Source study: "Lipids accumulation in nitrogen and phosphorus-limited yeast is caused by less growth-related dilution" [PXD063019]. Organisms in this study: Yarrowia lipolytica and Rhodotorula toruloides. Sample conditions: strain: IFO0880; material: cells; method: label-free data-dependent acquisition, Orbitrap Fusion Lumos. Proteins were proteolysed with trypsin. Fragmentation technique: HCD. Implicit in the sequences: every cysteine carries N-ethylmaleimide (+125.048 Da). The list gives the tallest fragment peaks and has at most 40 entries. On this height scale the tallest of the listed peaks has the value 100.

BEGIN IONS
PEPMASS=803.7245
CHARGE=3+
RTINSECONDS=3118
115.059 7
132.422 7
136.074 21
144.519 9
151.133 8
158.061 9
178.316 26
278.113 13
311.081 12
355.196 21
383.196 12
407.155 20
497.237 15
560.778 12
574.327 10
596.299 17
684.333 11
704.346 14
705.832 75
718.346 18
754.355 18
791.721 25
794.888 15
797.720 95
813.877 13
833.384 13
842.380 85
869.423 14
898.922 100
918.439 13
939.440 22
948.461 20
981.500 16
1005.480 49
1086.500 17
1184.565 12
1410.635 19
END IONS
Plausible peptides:
1. QTGINVLGTDPESIDNAEDRHK, 90%
Modified residues: none
Formula: C99H161N31O39
Precursor error: -2.1 ppm
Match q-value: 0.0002
Precursor neutral mass: 2408.152 Da
Stretches of unproven order: Q1-I4, T9-D10, P11-E12, S13-D15, N16-A17, E18-K22
Fragment assignments: 383.196 b4-NH3, 497.237 b5-NH3, 596.299 b6-NH3, 684.333 y5, 705.832 y12²⁺, 797.720 precursor-H2O³⁺, 813.877 y14²⁺, 833.384 y15-H2O²⁺, 842.380 y15²⁺, 869.423 y7, 898.922 y16²⁺, 939.440 y17-H2O²⁺, 948.461 y17²⁺, 981.500 b10-H2O, 1005.480 y18²⁺, 1184.565 y10